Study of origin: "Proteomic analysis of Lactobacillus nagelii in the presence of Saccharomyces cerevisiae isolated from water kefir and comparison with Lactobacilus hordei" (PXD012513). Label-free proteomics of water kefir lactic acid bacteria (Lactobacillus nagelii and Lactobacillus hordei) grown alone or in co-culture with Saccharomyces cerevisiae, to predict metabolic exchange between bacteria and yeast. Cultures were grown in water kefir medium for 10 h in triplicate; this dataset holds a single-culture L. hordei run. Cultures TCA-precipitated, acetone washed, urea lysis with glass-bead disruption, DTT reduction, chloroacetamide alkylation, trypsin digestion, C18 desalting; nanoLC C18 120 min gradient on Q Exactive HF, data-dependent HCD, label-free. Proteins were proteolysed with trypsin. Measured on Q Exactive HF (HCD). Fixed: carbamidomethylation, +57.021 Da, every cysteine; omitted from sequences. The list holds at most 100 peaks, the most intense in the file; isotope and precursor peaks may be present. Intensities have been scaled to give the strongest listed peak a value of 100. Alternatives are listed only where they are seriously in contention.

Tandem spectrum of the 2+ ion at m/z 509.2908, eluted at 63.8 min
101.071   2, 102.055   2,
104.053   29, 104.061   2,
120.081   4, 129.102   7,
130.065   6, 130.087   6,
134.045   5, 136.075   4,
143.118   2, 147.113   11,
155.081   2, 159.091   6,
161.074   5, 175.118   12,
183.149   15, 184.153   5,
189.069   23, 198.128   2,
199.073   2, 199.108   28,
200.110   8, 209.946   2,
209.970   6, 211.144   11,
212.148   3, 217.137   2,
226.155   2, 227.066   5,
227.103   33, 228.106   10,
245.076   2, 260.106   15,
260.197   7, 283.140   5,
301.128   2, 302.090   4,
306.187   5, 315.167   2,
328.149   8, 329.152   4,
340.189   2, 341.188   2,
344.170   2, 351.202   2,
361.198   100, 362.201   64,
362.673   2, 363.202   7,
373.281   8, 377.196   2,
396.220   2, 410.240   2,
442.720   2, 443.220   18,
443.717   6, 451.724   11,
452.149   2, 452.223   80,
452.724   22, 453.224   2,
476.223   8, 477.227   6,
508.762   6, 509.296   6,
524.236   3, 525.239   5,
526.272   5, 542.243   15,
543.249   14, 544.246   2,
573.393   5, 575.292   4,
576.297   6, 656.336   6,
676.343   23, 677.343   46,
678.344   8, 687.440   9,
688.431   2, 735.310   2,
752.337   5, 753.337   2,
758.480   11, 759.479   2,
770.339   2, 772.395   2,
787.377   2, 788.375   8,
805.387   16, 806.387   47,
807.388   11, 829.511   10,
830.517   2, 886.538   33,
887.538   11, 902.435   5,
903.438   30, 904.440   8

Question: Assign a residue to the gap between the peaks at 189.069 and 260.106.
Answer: For a gap of 71.037, the match is alanine (A), with residue mass 71.037.

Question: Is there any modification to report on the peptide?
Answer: None to report.

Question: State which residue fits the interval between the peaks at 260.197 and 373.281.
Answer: The observed gap, 113.084, agrees with the residue mass of leucine or isoleucine (L/I), 113.084.

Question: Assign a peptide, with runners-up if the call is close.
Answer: MGAANSILIK (prob. 99%)

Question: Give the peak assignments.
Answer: imm(M) 104.053, y1-H2O 129.102, y1-NH3 130.087, y1 147.113, a2 161.074, b2 189.069, b3 260.106, y2 260.197, internal NSI 315.167, y3 373.281, y5 573.393, y6 687.440, y7 758.480, y7 M+1 759.479, y8 829.511, y8 M+1 830.517, y9 886.538, y9 M+1 887.538

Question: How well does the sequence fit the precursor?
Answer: m/z (calc) = 509.2917; error = -1.8 ppm.

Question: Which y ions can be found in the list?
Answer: y1, y2, y3, y5, y6, y7, y8 and y9.